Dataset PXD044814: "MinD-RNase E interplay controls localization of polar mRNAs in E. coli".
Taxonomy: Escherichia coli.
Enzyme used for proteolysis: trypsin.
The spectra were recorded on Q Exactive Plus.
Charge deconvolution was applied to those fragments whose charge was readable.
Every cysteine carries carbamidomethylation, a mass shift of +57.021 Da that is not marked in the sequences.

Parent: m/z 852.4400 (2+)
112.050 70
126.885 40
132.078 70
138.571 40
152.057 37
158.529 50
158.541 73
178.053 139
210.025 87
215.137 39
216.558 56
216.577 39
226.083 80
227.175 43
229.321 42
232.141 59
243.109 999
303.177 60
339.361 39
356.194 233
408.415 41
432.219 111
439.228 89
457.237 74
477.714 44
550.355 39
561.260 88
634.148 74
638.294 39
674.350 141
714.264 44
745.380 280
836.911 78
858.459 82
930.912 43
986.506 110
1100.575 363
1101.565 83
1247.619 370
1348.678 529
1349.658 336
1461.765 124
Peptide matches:
- NQLTFNQIALEEAGR (99%)
Calculated monoisotopic mass: 1702.8638 Da
Error: +0.9 ppm
Matched intensity: 68%
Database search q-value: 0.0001
Source protein: DNA polymerase I (polA, P00582)
Protein's organism: Escherichia coli
Neutral mass: 1702.865 Da
Identified fragments:
243.109	b2
1348.678	y12
1247.619	y11
1100.575	y10
745.380	y7
356.194	b3
674.350	y6
1461.765	y13
432.219	y4
439.228	b4-H2O
561.260	y5
858.459	y8
226.083	b2-NH3
457.237	b4
303.177	y3
232.141	y2
215.137	int LT